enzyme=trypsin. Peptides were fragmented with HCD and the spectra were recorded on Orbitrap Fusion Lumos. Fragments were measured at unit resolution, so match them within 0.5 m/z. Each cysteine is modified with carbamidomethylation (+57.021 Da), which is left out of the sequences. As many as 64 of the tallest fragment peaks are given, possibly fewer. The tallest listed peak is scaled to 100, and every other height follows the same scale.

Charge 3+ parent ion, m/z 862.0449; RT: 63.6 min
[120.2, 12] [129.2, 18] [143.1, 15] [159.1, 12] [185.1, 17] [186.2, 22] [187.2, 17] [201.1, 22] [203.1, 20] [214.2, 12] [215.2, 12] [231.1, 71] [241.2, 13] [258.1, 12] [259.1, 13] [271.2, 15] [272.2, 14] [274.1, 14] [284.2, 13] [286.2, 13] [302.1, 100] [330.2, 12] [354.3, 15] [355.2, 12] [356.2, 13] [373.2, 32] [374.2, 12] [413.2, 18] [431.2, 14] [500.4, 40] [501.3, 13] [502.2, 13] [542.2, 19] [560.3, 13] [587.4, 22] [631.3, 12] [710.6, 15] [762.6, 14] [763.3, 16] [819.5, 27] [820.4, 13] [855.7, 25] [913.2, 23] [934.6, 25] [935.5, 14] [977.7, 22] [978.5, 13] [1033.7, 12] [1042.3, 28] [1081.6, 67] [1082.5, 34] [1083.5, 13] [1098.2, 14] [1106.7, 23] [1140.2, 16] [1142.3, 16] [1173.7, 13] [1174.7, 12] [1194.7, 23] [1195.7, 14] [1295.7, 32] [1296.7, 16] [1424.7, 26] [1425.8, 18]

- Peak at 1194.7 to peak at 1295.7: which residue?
  Delta = 101.0; match: threonine (T) (residue mass 101.0).

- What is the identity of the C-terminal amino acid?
  It is lysine (K).

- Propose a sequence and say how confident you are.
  {"DDAAEEEDGEVETIFDTMSPQKK": "secure"}

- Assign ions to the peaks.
  y4	500.4
y5	587.4
y7	819.5
y8	934.6
y9	1081.6
y10	1194.7
y11	1295.7
y12	1424.7
y13++	762.6
y15++	855.7
y16++	913.2
y17++	977.7
y18++	1042.3
y19++	1106.7
y20++	1142.3
b2	231.1
b3	302.1
b4	373.2
b5	502.2
b6	631.3
y1-H2O	129.2
b3-H2O	284.2
a2	203.1
a3	274.1
Imm-F	120.2
y4 M+1	501.3
y7 M+1	820.4
y8 M+1	935.5
y9 M+1	1082.5
y10 M+1	1195.7
y11 M+1	1296.7
y12 M+1	1425.8

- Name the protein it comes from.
  Uncharacterized protein (A0A913YR76), residues 184 to 206 (other genes whose proteins hold it: 13).

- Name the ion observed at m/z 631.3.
  m/z 631.3 is due to b6, that is, the first 6 residues (DDAAEE), charge 1+.

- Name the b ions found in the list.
  b2, b3, b4, b5 and b6.

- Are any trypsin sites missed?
  The enzyme failed to cut after K22, giving a count of 1.